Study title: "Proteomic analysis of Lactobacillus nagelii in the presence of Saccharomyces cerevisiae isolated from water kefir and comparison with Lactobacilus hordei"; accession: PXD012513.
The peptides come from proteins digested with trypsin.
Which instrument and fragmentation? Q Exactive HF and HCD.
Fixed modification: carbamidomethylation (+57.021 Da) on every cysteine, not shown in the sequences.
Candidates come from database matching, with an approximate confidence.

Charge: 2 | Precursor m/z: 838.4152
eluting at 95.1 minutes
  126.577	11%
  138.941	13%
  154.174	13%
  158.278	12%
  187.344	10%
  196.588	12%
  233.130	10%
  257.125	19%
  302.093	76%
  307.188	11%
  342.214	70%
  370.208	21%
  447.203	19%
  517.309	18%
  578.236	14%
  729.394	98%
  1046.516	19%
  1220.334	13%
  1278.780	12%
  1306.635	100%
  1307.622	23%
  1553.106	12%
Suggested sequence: AGAGLPYWMPN(deam)GATIR
Confidence: 90%
Molecular formula: C76H114N20O21S; Calculated mass: 1674.8188 Da; Matched intensity: 60%; Backbone bonds with an ion: 5 of 15; Protein: Threonine--tRNA ligase (thrS, A0A3Q8C9X4); Position in protein: 258-273; Species: Liquorilactobacillus hordei; Precursor neutral mass: 1674.816 Da; Order not shown by the fragments: A1-G4, P6-Y7, W8-M9, P10-N11, G12-R16
Assignments:
b4+	257.125
a5+	342.214
b5+	370.208
internal-PYW	447.203
y5+	517.309
y7+	729.394
y9+	1046.516
y11+	1306.635